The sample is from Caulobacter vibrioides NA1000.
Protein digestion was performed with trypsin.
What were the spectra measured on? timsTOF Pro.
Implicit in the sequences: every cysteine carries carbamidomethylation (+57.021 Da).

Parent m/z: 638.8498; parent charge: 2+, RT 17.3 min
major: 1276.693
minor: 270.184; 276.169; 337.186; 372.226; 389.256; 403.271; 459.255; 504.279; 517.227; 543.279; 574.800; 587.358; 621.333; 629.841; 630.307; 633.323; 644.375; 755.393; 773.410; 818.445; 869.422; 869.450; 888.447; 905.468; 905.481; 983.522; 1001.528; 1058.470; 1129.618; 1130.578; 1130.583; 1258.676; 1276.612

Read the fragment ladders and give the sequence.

In neutral form, the 2+ precursor at m/z 638.8498 has a mass of 1275.685 Da.

y series, C-terminal end first, starting from the mass of water plus a proton (19.018):
y? 372.226: +353.208 = an unassigned stretch
y? 459.255: +87.029 = S
y? 587.358: +128.103 = K
y? 644.375: +57.017 = G
y? 773.410: +129.035 = E
y? 888.447: +115.037 = D
y? 1001.528: +113.081 = L/I
y? 1129.618: +128.090 = K
The whole peptide (MH+) lies 147.07 above the last y ion, matching F

The b series is read from the N-terminus and starts from a proton (1.007):
b2 276.169: +275.162 = a gap that could be F + K
b3 389.256: +113.087 = L/I
b4 504.279: +115.023 = D
b5 633.323: +129.044 = E
b7 818.445: +185.122 = a gap that could be G + K
b8 905.468: +87.023 = S
b10 1130.583: +225.115 = a gap that could be P + Q
Gap from the last b ion to MH+ - H2O: 128.10 = K

These singly charged ions give only part of the sequence: FKLDEGKS<gap 225.115>K. I and L are not distinguished.

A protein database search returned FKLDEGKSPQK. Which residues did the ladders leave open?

225.115 = PQ (calculated 225.111)
The peptide's calculated mass is 1275.682 Da.

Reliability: confident, 99%
What each peak is:
m/z 372.23: y3
m/z 459.26: y4
m/z 587.36: y5
m/z 644.38: y6
m/z 773.41: y7
m/z 888.45: y8
m/z 1001.53: y9
m/z 1129.62: y10
m/z 276.17: b2
m/z 389.26: b3
m/z 504.28: b4
m/z 633.32: b5
m/z 818.45: b7
m/z 905.47: b8
m/z 1130.58: b10
m/z 755.39: y7-H2O
m/z 983.52: y9-H2O
m/z 629.84: precursor-H2O^2
m/z 1276.69: precursor